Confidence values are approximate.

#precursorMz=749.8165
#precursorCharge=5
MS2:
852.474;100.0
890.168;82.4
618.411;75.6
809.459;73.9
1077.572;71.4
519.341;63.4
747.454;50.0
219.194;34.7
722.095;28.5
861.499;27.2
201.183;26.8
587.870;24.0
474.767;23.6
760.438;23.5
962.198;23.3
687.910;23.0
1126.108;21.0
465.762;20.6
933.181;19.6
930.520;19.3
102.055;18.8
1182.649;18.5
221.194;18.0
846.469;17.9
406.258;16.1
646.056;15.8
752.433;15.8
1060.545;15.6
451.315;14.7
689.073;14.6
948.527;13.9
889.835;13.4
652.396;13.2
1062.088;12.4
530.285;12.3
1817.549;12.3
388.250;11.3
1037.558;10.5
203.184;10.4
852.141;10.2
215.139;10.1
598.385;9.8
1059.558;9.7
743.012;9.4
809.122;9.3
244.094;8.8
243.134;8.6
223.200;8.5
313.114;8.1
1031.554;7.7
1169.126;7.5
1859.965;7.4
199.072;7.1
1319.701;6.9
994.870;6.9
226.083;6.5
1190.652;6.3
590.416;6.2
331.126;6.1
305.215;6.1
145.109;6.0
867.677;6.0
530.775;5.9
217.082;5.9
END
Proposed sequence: [iTRAQ8plex]-TLVENSEIEFDVEK[iTRAQ8plex]EAESGK[iTRAQ8plex]FK[iTRAQ8plex] - 0.99
Modified residues: an iTRAQ 8-plex tag on the N-terminus, an iTRAQ 8-plex tag on K14, an iTRAQ 8-plex tag on K20 and an iTRAQ 8-plex tag on K22 | Formula: C139[13C]28H270N38[15N]4O53 | Mass error: -2.2 ppm | Matched intensity: 73% | Bonds covered: 19 of 21 | Measured neutral mass: 3744.046 Da
Labelled peaks:
102.055: imm. E
199.072: internal-SE-18
215.139: internal-EI-28
217.082: internal-SE
226.083: internal-EN-18
243.134: internal-EI
244.094: internal-EN
305.215: whole tag
313.114: internal-ENS-18
331.126: internal-ENS
406.258: b1
451.315: y1
519.341: b2
587.870: y5^2
590.416: a3
598.385: y2
618.411: b3
646.056: y9^3
652.396: y6^2
687.910: y7^2
689.073: y10^3
722.095: y11^3
747.454: b4
752.433: y8^2
760.438: y12^3
809.459: y13^3
852.474: y14^3
861.499: b5
890.168: y15^3
930.520: b6-18
933.181: y16^3
948.527: b6
962.198: y17^3
1059.558: b7-18
1060.545: b7-17
1077.572: b7
1190.652: b8
1319.701: b9

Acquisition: The sample was sourced from Phaeodactylum tricornutum. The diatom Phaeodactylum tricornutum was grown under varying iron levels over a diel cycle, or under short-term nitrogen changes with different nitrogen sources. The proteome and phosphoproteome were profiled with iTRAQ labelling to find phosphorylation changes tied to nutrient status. The sample: material: cells; fraction: fraction 2. Spectra were acquired on LTQ Orbitrap Velos.